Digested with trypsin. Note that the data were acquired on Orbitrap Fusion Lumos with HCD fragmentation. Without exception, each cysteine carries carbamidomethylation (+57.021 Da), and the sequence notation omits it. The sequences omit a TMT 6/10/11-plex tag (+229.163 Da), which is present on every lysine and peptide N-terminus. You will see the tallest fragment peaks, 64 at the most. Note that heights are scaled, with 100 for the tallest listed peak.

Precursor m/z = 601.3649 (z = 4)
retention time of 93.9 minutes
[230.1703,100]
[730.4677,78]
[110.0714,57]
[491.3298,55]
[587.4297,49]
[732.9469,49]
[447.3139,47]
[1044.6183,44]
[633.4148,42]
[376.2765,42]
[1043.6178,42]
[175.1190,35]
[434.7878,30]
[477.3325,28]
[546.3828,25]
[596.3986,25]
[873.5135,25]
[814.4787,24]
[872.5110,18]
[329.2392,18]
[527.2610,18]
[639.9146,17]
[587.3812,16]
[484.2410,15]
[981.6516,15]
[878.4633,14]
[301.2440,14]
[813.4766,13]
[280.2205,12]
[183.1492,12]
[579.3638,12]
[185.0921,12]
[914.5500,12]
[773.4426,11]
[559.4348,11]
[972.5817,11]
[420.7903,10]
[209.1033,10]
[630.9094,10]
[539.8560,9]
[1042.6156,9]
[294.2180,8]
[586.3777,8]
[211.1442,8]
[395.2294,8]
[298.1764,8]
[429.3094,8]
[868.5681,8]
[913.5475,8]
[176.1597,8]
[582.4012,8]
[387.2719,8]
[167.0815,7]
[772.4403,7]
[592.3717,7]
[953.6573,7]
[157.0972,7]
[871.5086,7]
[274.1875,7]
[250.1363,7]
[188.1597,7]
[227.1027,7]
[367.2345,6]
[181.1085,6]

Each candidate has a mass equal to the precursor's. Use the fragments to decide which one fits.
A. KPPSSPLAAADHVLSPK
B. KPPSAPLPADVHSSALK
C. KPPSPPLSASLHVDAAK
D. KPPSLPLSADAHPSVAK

It is D, KPPSLPLSADAHPSVAK. Count of matched b and y ions: 5 for A, 6 for B, 6 for C and 15 for D.

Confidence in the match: 0.99
Matched peaks: 230.1703 cleaved tag | 730.4677 y(5) | 110.0714 imm(H) | 491.3298 b(5)(2+) | 587.4297 b(1) | 732.9469 b(10)(2+) | 447.3139 y(2) | 633.4148 y(4) | 376.2765 y(1) | 434.7878 b(4)(2+) | 546.3828 y(3) | 596.3986 b(7)(2+) | 639.9146 b(8)(2+) | 484.2410 internal PLSAD | 981.6516 b(5) | 183.1492 internal LP-CO | 185.0921 internal PS | 559.4348 a(1) | 209.1033 internal AH | 630.9094 b(8)-H2O(2+) | 539.8560 b(6)(2+) | 294.2180 b(1)(2+) | 211.1442 internal LP | 395.2294 internal PPSL | 298.1764 internal PSL | 868.5681 b(4) | 167.0815 internal PS-H2O | 953.6573 a(5) | 157.0972 internal PS-CO | 181.1085 internal AH-CO